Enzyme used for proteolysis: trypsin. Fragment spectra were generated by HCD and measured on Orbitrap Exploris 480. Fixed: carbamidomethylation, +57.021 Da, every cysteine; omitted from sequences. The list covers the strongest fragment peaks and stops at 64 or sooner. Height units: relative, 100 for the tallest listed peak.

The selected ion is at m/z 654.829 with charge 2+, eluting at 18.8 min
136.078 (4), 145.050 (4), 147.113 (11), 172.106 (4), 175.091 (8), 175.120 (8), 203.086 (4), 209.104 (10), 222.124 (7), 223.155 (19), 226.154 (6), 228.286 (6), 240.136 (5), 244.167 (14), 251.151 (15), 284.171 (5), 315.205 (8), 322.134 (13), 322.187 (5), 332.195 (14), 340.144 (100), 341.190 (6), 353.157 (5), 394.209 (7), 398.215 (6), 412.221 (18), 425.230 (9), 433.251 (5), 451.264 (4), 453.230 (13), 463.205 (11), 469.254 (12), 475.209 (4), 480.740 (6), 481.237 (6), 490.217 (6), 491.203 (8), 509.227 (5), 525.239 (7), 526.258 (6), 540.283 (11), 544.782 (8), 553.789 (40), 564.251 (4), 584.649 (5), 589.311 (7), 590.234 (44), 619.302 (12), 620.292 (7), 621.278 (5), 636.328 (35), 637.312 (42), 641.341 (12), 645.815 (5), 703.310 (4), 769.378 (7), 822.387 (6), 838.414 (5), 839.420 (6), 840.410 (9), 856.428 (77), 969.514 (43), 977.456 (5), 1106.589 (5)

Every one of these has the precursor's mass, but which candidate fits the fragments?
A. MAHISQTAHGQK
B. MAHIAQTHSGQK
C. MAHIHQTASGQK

Option: A; peptide: MAHISQTAHGQK. Looking at matched b and y ions, we get 16 for A, 11 for B and 11 for C.

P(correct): 99%
Annotated peaks:
b3	340.144
y8	856.428
y9	969.514
y10²⁺	553.789
int HI-CO	223.155
int HI	251.151
y3	332.195
b3-H2O	322.134
b4	453.230
y4	469.254
y6	641.341
y5	540.283
y1	147.113
int AH	209.104
b8	840.410
a2	175.091
y10-H2O²⁺	544.782
b7	769.378
y11²⁺	589.311
b8-H2O	822.387
y8-H2O	838.414
parent-H2O²⁺	645.815
int AHI	322.187
b10-NH3²⁺	509.227
b9	977.456
y10	1106.589
b2	203.086